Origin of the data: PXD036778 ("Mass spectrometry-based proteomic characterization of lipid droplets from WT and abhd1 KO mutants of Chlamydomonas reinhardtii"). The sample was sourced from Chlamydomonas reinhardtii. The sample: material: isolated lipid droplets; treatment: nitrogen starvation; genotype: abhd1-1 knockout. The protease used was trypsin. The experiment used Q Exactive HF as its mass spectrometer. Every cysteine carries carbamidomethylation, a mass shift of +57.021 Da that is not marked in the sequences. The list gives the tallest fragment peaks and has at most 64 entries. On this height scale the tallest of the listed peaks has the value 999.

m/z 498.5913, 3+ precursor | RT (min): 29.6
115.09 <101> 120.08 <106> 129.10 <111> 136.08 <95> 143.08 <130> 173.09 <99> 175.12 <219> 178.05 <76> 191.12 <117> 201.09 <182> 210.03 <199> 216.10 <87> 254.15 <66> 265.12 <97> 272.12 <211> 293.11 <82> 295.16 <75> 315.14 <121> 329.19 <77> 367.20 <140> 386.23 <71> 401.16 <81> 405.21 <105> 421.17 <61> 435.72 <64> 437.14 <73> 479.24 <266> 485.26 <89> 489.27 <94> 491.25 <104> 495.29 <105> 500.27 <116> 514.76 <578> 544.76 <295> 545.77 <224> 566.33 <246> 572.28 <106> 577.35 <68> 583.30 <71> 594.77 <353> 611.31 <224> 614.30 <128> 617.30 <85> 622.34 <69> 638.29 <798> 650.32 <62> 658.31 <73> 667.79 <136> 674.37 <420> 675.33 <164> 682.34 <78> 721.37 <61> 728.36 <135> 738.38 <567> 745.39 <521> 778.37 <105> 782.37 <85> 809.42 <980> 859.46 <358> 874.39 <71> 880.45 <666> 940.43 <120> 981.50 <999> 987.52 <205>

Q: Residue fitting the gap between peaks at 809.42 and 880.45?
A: Observed 71.03, residue mass 71.04, matched to alanine (A).

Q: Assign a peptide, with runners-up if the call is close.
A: AAAEAVTAAGDAKYGK
Est. probability: 99%

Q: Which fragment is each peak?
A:
y3 367.20
y4 495.29
y5 566.33
y7 738.38
y8 809.42
y8^2+ 405.21
y9 880.45
y10 981.50
y10^2+ 491.25
b2 143.08
y1-H2O 129.10
a2 115.09
int AAE 272.12
imm Y 136.08

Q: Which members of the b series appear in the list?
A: b2.

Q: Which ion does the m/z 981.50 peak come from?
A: The signal at m/z 981.50 corresponds to y10, namely the last 10 residues (TAAGDAKYGK), charge 1+.